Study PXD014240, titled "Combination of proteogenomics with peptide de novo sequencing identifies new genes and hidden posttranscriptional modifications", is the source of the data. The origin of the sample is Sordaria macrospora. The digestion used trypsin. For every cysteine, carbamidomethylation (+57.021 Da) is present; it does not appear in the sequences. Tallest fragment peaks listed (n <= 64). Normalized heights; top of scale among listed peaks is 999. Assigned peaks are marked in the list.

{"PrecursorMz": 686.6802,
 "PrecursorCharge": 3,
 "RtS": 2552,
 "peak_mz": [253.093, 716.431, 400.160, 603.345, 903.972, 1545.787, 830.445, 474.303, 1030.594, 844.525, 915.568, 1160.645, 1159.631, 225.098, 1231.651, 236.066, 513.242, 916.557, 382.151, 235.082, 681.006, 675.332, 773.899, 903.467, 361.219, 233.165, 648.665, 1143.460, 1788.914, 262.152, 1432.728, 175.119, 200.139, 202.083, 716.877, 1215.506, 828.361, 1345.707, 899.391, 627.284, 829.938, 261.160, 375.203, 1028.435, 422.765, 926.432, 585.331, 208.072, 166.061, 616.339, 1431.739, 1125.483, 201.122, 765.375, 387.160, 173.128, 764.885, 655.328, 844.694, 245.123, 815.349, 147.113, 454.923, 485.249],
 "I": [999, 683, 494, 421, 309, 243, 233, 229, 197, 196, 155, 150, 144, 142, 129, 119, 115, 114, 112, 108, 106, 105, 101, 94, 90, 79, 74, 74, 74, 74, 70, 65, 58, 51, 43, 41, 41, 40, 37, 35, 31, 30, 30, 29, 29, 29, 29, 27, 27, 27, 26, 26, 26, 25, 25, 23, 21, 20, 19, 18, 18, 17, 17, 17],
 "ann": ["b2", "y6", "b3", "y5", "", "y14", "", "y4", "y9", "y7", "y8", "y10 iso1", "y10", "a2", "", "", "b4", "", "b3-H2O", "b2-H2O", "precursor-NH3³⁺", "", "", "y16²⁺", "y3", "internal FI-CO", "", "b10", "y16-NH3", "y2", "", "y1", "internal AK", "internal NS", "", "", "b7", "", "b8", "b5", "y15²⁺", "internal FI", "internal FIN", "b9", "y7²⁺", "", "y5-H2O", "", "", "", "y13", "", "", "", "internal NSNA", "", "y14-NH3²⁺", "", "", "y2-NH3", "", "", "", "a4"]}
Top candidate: DHFINSNAEDAKLELVSR
Assignment confidence: confident
Modifications: none
Theoretical neutral mass: 2057.0178 Da
Backbone bonds with an ion: 15 of 17
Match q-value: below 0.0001
Protein's organism: Sordaria macrospora
Precursor neutral mass: 2057.019 Da
Order taken from the database: D1-H2, S6-N7